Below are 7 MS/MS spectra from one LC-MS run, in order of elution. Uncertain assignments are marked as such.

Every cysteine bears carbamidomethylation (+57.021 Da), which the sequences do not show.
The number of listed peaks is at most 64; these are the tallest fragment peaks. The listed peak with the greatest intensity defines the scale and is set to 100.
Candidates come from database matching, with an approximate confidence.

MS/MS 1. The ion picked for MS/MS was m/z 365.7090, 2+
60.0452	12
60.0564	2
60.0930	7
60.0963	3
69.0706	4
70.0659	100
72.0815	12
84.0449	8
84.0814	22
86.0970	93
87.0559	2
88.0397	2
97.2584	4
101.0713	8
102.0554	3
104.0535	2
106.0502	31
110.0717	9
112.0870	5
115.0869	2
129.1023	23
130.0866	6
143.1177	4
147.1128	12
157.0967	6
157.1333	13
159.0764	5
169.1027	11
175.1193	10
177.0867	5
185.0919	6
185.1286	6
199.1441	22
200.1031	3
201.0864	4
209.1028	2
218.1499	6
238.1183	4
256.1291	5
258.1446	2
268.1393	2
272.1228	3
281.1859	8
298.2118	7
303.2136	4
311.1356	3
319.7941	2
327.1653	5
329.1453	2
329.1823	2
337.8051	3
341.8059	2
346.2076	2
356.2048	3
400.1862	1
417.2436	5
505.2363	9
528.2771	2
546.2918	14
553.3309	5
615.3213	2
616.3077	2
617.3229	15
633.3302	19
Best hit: IAEAQAK
Probability correct: 95%
Fragment ions:
* 84.04 = immonium E-H2O
* 84.08 = immonium K-NH3
* 86.10 = immonium L/I
* 101.07 = immonium Q
* 102.06 = immonium E
* 129.10 = y1-H2O
* 130.09 = y1-NH3
* 147.11 = y1
* 157.13 = a2
* 185.13 = b2
* 218.15 = y2
* 272.12 = AEA internal
* 311.14 = EAQ-H2O internal
* 329.15 = EAQ internal
* 329.18 = y3-NH3
* 346.21 = y3
* 417.24 = y4
* 528.28 = y5-H2O
* 546.29 = y5
* 617.32 = y6

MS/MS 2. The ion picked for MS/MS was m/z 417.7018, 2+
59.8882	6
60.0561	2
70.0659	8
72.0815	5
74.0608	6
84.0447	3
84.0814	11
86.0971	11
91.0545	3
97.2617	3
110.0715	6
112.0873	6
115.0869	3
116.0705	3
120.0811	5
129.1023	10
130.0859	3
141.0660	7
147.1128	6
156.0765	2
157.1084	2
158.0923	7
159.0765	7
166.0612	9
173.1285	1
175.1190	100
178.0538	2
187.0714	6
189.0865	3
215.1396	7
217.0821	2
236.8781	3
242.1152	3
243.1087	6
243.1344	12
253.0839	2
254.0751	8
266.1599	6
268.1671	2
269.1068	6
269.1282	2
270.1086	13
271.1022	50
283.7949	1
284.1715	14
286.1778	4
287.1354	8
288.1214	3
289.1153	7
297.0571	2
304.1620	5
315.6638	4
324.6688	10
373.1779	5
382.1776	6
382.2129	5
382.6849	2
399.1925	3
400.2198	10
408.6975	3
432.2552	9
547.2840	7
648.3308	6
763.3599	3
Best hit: GETDREK
Probability correct: 45%
Fragment ions:
* 74.06 = immonium T
* 84.04 = immonium E-H2O
* 84.08 = immonium K-NH3
* 112.09 = immonium R-NH3
* 129.10 = y1-H2O
* 130.09 = y1-NH3
* 147.11 = y1
* 159.08 = a2
* 187.07 = b2
* 270.11 = b3-H2O
* 288.12 = b3
* 315.66 = y5-H2O²⁺
* 324.67 = y5²⁺
* 408.70 = prec-H2O²⁺
* 432.26 = y3
* 547.28 = y4
* 648.33 = y5

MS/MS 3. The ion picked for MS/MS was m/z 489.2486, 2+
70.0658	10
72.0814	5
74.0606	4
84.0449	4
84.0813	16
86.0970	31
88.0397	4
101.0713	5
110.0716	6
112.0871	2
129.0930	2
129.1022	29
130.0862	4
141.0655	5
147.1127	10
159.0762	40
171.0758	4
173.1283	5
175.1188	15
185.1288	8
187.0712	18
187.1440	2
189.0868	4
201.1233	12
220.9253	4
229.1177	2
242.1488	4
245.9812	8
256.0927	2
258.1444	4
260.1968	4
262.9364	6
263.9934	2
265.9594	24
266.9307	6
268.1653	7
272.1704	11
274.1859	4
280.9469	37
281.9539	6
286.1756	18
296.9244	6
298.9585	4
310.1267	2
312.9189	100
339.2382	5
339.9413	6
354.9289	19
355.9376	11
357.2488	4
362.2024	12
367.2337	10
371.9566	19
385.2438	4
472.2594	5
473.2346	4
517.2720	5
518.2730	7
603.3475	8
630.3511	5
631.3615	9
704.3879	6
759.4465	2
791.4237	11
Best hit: DASTLQSQK
Probability correct: 85%
Fragment ions:
* 74.06 = immonium T
* 84.04 = immonium Q-NH3
* 84.08 = immonium K-NH3
* 86.10 = immonium L/I
* 88.04 = a1
* 101.07 = immonium Q
* 129.10 = y1-H2O
* 130.09 = y1-NH3
* 147.11 = y1
* 159.08 = a2
* 187.07 = b2
* 256.09 = b3-H2O
* 258.14 = y2-NH3
* 362.20 = y3
* 473.23 = y4-NH3
* 603.35 = y5
* 704.39 = y6
* 791.42 = y7

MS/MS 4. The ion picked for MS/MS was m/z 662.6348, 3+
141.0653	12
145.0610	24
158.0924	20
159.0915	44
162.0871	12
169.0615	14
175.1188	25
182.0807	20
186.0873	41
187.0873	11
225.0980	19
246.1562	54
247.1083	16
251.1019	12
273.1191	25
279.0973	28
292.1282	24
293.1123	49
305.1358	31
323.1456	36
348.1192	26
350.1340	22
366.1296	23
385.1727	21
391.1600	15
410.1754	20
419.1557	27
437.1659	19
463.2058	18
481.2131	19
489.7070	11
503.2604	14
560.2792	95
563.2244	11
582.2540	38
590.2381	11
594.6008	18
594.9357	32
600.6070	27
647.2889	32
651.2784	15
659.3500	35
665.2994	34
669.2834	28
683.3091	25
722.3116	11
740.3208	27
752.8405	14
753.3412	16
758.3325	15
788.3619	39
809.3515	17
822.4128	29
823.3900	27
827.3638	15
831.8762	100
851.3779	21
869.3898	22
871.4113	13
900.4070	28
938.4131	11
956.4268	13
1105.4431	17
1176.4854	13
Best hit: none found

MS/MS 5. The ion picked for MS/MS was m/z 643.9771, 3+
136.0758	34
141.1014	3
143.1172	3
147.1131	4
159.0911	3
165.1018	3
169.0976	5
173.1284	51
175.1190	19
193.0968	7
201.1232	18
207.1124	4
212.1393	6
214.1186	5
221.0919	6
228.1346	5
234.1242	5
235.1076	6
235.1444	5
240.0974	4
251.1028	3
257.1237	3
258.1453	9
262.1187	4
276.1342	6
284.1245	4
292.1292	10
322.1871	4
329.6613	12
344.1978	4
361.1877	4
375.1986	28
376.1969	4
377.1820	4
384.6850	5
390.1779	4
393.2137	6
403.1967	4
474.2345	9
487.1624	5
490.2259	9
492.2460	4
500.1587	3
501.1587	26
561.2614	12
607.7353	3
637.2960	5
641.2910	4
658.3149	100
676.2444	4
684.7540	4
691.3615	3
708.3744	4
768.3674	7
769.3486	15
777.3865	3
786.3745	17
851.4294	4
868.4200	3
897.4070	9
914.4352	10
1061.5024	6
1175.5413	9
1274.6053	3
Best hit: no confident match

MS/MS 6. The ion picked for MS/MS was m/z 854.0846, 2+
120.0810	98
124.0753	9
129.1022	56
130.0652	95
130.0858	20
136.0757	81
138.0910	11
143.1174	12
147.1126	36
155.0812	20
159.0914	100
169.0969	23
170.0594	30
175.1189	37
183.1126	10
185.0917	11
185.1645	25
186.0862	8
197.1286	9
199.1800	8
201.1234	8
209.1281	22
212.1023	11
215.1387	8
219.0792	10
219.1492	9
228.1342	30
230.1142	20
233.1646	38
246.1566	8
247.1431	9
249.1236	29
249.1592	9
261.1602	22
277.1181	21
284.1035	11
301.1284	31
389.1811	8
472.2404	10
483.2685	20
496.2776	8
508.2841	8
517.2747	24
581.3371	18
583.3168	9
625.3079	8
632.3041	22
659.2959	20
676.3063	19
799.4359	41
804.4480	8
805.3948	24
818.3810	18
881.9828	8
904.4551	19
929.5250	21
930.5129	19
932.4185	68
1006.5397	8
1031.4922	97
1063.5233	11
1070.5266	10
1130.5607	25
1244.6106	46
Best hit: no peptide assigned

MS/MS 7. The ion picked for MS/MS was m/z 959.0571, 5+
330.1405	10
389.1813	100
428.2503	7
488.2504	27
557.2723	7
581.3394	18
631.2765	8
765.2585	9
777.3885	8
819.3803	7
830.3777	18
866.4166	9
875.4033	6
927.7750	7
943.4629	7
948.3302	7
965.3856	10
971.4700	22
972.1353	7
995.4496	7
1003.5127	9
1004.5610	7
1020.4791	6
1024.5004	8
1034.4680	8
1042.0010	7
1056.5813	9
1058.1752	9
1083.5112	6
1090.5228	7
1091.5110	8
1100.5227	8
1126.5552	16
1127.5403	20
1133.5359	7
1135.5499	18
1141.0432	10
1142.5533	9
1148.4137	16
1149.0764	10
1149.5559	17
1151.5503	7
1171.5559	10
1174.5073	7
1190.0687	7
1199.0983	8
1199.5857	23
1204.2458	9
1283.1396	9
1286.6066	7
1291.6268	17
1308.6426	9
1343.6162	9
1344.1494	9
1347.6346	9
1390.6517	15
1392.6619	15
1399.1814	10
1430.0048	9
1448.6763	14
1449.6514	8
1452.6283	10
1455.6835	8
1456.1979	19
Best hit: unidentified

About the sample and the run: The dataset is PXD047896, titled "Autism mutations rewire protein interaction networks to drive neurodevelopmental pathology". The sample was taken from Homo sapiens. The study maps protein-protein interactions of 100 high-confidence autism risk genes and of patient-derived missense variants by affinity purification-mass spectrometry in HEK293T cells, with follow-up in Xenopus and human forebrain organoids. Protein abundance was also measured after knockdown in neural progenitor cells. Sample details: method: Orbitrap Fusion Lumos, label-free. Proteolytic enzyme: trypsin. Fragment ions were generated by HCD.